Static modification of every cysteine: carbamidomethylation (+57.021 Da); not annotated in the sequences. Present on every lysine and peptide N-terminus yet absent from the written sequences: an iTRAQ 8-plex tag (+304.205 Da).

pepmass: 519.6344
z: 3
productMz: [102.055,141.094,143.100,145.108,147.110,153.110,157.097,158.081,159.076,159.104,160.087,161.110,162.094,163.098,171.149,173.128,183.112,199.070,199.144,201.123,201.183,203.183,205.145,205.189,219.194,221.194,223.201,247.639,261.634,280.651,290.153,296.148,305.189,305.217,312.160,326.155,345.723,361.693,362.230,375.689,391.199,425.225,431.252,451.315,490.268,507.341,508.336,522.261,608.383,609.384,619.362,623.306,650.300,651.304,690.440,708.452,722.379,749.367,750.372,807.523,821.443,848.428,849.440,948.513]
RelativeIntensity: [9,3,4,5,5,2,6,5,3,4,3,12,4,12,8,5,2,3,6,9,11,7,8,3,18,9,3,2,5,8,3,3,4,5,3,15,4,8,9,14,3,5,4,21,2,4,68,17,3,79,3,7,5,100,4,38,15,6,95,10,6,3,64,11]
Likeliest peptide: GCEVVVTGK (0.99)
Mods: only the fixed ones | Elemental formula: C53[13C]14H117N17[15N]2O20S | Precursor mass error: -2.5 ppm | Share of listed intensity explained: 71% | Backbone bonds with an ion: 8 of 8 | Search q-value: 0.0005 | Protein's organism: Phaeodactylum tricornutum
Interpreted peaks:
b3	651.304
b4	750.372
y3	609.384
y2	508.336
b5	849.440
y4	708.452
y1	451.315
b2	522.261
a4	722.379
b6	948.513
y5	807.523
imm. E	102.055
b1	362.230
internal VT	201.123
internal VV-CO	171.149
a3	623.306
internal VV	199.144
a5	821.443
internal VT-CO	173.128
y4-H2O++	345.723
y4-H2O	690.440
internal TG	159.076
internal VT-H2O	183.112

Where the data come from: Sample source (organism): Phaeodactylum tricornutum. Sample details: material: cells. Enzyme: trypsin. Recorded on LTQ Orbitrap Velos.